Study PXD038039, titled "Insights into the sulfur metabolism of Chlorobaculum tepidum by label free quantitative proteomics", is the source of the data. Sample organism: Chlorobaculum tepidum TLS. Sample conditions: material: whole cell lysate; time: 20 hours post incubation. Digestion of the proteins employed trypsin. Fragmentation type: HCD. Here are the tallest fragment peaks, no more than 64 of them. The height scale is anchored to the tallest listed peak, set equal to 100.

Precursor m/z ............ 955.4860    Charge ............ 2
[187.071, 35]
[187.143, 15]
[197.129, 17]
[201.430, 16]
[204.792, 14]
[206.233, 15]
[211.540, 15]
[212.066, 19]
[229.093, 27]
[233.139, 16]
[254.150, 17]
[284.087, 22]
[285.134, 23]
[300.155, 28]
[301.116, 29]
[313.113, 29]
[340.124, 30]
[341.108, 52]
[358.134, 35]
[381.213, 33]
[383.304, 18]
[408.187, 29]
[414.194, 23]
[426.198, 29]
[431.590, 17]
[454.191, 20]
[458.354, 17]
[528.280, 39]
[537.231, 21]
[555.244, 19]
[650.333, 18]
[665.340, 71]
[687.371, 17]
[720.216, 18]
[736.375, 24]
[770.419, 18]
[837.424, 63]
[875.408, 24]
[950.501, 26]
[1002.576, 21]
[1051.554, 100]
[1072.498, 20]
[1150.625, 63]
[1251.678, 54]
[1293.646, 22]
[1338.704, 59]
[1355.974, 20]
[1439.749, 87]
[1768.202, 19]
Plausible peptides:
1) GNGELTSTVTITAHFFSK | almost certain
Formula: C85H132N22O28
Calculated mass: 1908.9581 Da
Bonds covered: 13 of 17
From protein: Large ribosomal subunit protein uL15 (rplO, Q8KAJ0)
Protein positions: 115-132
Taxon: Chlorobaculum tepidum
Measured neutral mass: 1908.957 Da
Specificity: one end was not made by the enzyme
Order not fixed by the main ion series: G1-G3, F16-K18
What each peak is:
187.071: int(GE)
212.066: b3-NH3
229.093: b3
285.134: int(HF)
300.155: int(GEL)
301.116: int(NGE)
340.124: b4-H2O
341.108: b4-NH3
358.134: b4
381.213: y3
454.191: b5-NH3
528.280: y4
555.244: b6-NH3
665.340: y5
736.375: y6
837.424: y7
950.501: y8
1051.554: y9
1150.625: y10
1251.678: y11
1338.704: y12
1439.749: y13